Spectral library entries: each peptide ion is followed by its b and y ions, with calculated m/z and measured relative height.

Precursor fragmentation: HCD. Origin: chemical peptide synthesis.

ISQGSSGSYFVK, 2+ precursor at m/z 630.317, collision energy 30
931.452: 999 (y9+)
147.113: 350 (y1+)
1146.543: 320 (y11+)
700.366: 310 (y6+)
787.398: 290 (y7+)
201.123: 250 (b2+)
874.430: 240 (y8+)
1059.510: 140 (y10+)
393.250: 110 (y3+)
246.181: 90 (y2+)
643.345: 90 (y5+)
573.775: 70 (y11++)
556.313: 60 (y4+)

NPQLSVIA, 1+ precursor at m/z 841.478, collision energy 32
340.162: 999 (b3+)
453.246: 509 (b4+)
540.278: 250 (b5+)
212.103: 130 (b2+)
639.346: 120 (b6+)
727.435: 60 (y7+)
752.430: 50 (b7+)
203.139: 40 (y2+)

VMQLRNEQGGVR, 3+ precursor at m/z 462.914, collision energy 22
578.813: 999 (y10++)
644.333: 330 (y11++)
514.783: 190 (y9++)
231.116: 130 (b2+)
388.230: 70 (y4+)
645.331: 70 (y6+)
458.241: 60 (y8++)
359.175: 40 (b3+)
516.289: 30 (y5+)
436.226: 20 (b7++)
500.256: 10 (b8++)

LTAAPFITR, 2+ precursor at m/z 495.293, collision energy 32
633.372: 999 (y5+)
775.446: 819 (y7+)
215.139: 340 (b2+)
317.190: 330 (y5++)
704.409: 250 (y6+)
876.494: 240 (y8+)
286.176: 90 (b3+)
536.319: 70 (y4+)
175.119: 60 (y1+)
357.213: 50 (b4+)
389.251: 50 (y3+)
352.708: 40 (y6++)
276.167: 30 (y2+)

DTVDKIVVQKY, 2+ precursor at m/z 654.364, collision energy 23
998.552: 999 (b9+)
310.176: 809 (y2+)
870.493: 729 (b8+)
771.425: 669 (b7+)
672.356: 420 (b6+)
438.235: 360 (y3+)
596.850: 360 (y10++)
182.081: 340 (y1+)
537.303: 320 (y4+)
217.082: 300 (b2+)
546.327: 290 (y9++)
877.551: 260 (y7+)
992.578: 250 (y8+)
749.456: 240 (y6+)
636.372: 220 (y5+)
563.827: 200 (b10++)
559.272: 190 (b5+)
431.177: 180 (b4+)

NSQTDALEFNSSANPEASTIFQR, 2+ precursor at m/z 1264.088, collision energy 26
1048.542: 999 (y9+)
450.246: 440 (y3+)
1162.585: 330 (y10+)
1668.798: 320 (y15+)
751.410: 310 (y6+)
1521.729: 300 (y14+)
1797.840: 250 (y16+)
1407.686: 220 (y13+)
822.447: 210 (y7+)
859.379: 210 (b8+)
730.337: 200 (b7+)
1320.654: 200 (y12+)
1233.622: 170 (y11+)
1479.635: 170 (b14+)
664.378: 150 (y5+)
175.119: 140 (y1+)
303.178: 140 (y2+)
617.253: 140 (b6+)
1006.448: 130 (b9+)
563.330: 110 (y4+)
546.215: 90 (b5+)
1207.523: 80 (b11+)
431.188: 70 (b4+)
1910.924: 70 (y17+)
330.141: 60 (b3+)
1120.491: 60 (b10+)
1365.592: 50 (b13+)
951.489: 40 (y8+)
1776.767: 40 (b17+)
1981.961: 40 (y18+)
1294.555: 30 (b12+)
1705.730: 30 (b16+)
1099.522: 20 (y20++)
1207.067: 20 (y22++)

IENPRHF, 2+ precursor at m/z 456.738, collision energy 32
670.342: 999 (y5+)
799.385: 909 (y6+)
556.299: 649 (y4+)
243.134: 360 (b2+)
303.145: 140 (y2+)
335.675: 120 (y5++)
278.653: 90 (y4++)
400.196: 90 (y6++)
166.086: 80 (y1+)
459.246: 70 (y3+)

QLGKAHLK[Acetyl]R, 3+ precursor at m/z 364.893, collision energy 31
458.309: 999 (y3+)
426.264: 639 (y7++)
298.187: 529 (y4++)
345.224: 450 (y2+)
595.367: 430 (y4+)
666.405: 410 (y5+)
333.706: 280 (y5++)
175.119: 220 (y1+)
397.753: 100 (y6++)
482.806: 70 (y8++)
229.658: 40 (y3++)
427.266: 10 (b4+)
459.780: 10 (b8++)

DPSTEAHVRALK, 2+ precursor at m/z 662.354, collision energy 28
604.841: 999 (y11++)
556.315: 70 (y10++)
589.302: 60 (b11++)
794.500: 50 (y7+)
723.462: 40 (y6+)
147.113: 30 (y1+)
487.335: 30 (y4+)
512.799: 30 (y9++)
532.760: 30 (b10++)
923.542: 30 (y8+)
1024.590: 30 (y9+)
586.404: 20 (y5+)
601.246: 20 (b6+)
738.305: 20 (b7+)
837.374: 20 (b8+)
1111.622: 20 (y10+)

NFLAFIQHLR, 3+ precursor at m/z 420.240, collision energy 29
553.320: 999 (y4+)
666.405: 829 (y5+)
425.262: 599 (y3+)
442.759: 589 (y7++)
407.240: 529 (y6++)
813.473: 450 (y6+)
333.706: 330 (y5++)
288.203: 280 (y2+)
175.119: 260 (y1+)
884.510: 240 (y7+)
262.119: 180 (b2+)
375.203: 90 (b3+)
499.301: 90 (y8++)
277.164: 80 (y4++)
213.135: 50 (y3++)

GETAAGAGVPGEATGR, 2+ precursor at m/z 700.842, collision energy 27
687.342: 999 (y7+)
971.490: 450 (y11+)
843.432: 400 (y9+)
1042.528: 190 (y12+)
714.342: 170 (b9+)
914.469: 120 (y10+)
430.193: 110 (b5+)
288.119: 90 (b3+)
558.252: 90 (b7+)
615.273: 90 (b8+)
786.410: 80 (y8+)
359.156: 60 (b4+)
487.215: 50 (b6+)
187.071: 40 (b2+)
404.225: 40 (y4+)
1113.565: 30 (y13+)
590.289: 20 (y6+)
175.119: 10 (y1+)
607.810: 10 (y14++)
1214.612: 10 (y14+)